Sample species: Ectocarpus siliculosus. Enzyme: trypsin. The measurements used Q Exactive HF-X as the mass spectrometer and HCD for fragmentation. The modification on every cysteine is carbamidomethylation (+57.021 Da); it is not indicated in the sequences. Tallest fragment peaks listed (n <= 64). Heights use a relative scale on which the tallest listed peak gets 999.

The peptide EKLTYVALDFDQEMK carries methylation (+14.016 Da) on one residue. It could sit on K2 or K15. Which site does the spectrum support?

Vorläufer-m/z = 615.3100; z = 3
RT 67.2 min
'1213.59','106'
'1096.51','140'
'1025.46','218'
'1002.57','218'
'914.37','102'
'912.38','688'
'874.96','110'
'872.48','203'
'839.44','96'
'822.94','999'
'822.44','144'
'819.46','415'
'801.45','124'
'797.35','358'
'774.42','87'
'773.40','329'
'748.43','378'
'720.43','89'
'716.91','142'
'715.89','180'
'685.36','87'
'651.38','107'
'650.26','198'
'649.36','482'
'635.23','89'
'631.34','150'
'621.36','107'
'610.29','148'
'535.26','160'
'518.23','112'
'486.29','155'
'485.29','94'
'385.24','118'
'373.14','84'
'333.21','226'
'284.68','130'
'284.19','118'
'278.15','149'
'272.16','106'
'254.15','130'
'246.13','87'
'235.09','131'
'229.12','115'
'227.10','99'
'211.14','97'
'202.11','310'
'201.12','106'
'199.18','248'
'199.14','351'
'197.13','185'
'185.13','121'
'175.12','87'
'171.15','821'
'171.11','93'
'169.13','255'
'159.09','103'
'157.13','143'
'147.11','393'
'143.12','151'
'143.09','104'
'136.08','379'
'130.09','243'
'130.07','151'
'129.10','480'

The modification is on K2: EK[+14.0157]LTYVALDFDQEMK. Supporting ion data: b5 at 649.36, b7 at 819.46 and y7 at 912.38. Fit: K2, not K15.

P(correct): 99%
Ion assignments: 147.11 (y1), 278.15 (y2), 535.26 (y4), 797.35 (y6), 912.38 (y7), 1025.46 (y8), 1096.51 (y9), 272.16 (b2), 385.24 (b3), 486.29 (b4), 649.36 (b5), 748.43 (b6), 819.46 (b7), 129.10 (y1-18), 130.09 (y1-17), 518.23 (y4-17), 254.15 (b2-18), 631.34 (b5-18), 801.45 (b7-18), 720.43 (a6), 373.14 (int. DQE), 136.08 (Imm-Y)